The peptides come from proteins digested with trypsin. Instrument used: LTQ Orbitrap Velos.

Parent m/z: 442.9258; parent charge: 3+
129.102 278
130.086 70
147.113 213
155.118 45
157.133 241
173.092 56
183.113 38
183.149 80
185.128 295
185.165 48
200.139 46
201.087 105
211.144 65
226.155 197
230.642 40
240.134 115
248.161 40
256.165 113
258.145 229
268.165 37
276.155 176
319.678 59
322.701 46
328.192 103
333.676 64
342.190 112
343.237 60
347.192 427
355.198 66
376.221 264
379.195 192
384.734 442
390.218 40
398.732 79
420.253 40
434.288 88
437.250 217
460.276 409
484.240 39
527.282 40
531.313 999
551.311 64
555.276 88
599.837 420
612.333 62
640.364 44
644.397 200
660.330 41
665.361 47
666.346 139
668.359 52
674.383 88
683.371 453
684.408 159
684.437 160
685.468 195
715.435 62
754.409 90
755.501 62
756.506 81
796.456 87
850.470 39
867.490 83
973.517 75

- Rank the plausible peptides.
  #1 KPKEEAIALAEK	99%

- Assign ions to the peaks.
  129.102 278 y1-H2O+
130.086 70 y1-NH3+
147.113 213 y1+
155.118 45 ?
157.133 241 internal AI-CO
173.092 56 internal EA-CO
183.113 38 ?
183.149 80 ?
185.128 295 internal AI
185.165 48 ?
200.139 46 ?
201.087 105 internal EA
211.144 65 ?
226.155 197 b2+
230.642 40 y4++
240.134 115 ?
248.161 40 ?
256.165 113 internal AIA
258.145 229 y2-H2O+
268.165 37 ?
276.155 176 y2+
319.678 59 ?
322.701 46 y6++
328.192 103 ?
333.676 64 b6-NH3++
342.190 112 b6++
343.237 60 ?
347.192 427 y3+
355.198 66 internal PKE
376.221 264 ?
379.195 192 ?
384.734 442 ?
390.218 40 b7-NH3++
398.732 79 b7++
420.253 40 ?
434.288 88 ?
437.250 217 p-NH3+++
460.276 409 y4+
484.240 39 internal PKEE
527.282 40 ?
531.313 999 y5+
551.311 64 y10++
555.276 88 internal PKEEA
599.837 420 y11++
612.333 62 b5+
640.364 44 ?
644.397 200 y6+
660.330 41 ?
665.361 47 b6-H2O+
666.346 139 b6-NH3+
668.359 52 internal PKEEAI
674.383 88 ?
683.371 453 b6+
684.408 159 ?
684.437 160 ?
685.468 195 ?
715.435 62 y7+
754.409 90 ?
755.501 62 ?
756.506 81 ?
796.456 87 b7+
850.470 39 b8-NH3+
867.490 83 b8+
973.517 75 y9+

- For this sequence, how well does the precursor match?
  The error is +0.1 ppm, given a calculated m/z of 442.9258.